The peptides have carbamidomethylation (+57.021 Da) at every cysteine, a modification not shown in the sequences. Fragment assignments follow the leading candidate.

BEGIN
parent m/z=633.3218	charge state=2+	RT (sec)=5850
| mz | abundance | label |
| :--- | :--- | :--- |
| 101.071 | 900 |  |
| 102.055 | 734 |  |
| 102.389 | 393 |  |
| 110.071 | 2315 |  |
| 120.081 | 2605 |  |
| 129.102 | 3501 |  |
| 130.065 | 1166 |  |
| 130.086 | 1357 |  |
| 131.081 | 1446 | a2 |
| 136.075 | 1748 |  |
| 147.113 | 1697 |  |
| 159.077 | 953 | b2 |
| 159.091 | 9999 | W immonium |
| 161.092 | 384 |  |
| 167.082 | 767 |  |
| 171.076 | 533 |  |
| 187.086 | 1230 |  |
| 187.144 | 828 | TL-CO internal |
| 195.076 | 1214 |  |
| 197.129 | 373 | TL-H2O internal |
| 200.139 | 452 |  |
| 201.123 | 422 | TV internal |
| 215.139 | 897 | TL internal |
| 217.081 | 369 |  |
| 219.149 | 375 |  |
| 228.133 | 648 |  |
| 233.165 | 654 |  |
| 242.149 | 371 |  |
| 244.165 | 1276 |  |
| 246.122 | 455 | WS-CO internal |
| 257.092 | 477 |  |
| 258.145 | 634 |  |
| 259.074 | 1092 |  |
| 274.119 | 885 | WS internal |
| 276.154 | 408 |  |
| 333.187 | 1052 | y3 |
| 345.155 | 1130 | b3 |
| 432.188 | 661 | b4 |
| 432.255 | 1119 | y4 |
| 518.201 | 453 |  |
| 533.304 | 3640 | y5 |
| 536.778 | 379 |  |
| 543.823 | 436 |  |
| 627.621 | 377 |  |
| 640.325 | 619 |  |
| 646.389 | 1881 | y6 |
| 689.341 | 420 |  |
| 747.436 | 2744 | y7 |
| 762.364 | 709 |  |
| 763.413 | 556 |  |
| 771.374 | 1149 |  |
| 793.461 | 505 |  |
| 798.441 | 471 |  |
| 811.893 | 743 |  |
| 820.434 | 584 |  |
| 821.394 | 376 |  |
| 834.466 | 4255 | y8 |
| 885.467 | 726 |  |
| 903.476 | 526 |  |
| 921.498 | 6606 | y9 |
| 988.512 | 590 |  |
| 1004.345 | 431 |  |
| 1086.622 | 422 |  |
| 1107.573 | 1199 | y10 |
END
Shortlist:
1. SAWSSTLTVSRA | fairly confident
Calculated mass: 1264.6412 Da
Precursor error: -9.6 ppm
Matched intensity: 52%
Bonds covered: 8 of 11
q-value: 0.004
Organism: Homo sapiens
Neutral mass: 1264.629 Da
Cleavage: one end was not made by the enzyme
Stretches of unproven order: S1-A2, S10-A12

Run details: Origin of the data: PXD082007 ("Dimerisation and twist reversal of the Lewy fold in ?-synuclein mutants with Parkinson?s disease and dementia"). The sample is from Homo sapiens. Sample conditions: material: brain; extract: sarkosyl-insoluble fraction; clinical group: Parkinson's disease; method: label-free LC-MS/MS, Q Exactive Plus. Digestion was done with trypsin. Spectra were acquired by HCD fragmentation.